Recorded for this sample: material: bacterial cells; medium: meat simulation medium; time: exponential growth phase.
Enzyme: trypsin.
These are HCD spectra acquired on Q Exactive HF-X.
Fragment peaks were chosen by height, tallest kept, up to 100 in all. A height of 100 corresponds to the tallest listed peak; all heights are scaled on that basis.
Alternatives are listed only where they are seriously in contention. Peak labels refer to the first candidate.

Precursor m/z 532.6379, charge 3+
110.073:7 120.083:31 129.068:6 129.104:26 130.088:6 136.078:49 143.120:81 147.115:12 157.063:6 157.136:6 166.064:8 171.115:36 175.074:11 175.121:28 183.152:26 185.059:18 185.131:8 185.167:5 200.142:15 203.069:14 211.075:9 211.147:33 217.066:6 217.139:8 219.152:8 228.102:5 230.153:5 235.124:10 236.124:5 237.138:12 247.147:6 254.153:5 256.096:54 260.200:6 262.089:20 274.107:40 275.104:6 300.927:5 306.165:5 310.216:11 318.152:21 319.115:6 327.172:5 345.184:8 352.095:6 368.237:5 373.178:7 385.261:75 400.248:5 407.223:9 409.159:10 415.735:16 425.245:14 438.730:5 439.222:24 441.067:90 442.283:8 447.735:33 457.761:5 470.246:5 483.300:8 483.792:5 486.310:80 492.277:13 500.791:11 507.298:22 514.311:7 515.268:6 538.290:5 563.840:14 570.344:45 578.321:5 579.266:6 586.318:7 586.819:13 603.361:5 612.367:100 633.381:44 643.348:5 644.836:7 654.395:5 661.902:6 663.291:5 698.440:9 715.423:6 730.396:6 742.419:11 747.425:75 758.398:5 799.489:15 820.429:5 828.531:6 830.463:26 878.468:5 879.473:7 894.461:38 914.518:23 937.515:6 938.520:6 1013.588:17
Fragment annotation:
ion	m/z
y_11++	612.367
b_3-H2O	256.096
y_5	570.344
b_3	274.107
y_1	175.121
y_8	914.518
y_9++	507.298
b_2-H2O	185.059
y_9	1013.588
y_7	799.489
b_2	203.069
y_10++	563.840
internal-PLVD	425.245
internal-VPL	310.216
a_2	175.074
y_6	698.440
a_4	345.184
b_4	373.178
y_12++	661.902
internal-PLVDTK	654.395
y_7++	400.248
y_8++	457.761
y_11-H2O++	603.361
Call: N(deam)SAVPLVDTKPLNAR - 98%
Modifications: deamidation on N1 | Molecular formula: C69H118N20O23 | Precursor mass error: +15.0 ppm | Share of listed intensity explained: 28% | Cleavages seen: 10 of 14 | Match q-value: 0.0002 | Neutral mass: 1594.892 Da | Order not shown by the fragments: N1-S2, P11-A14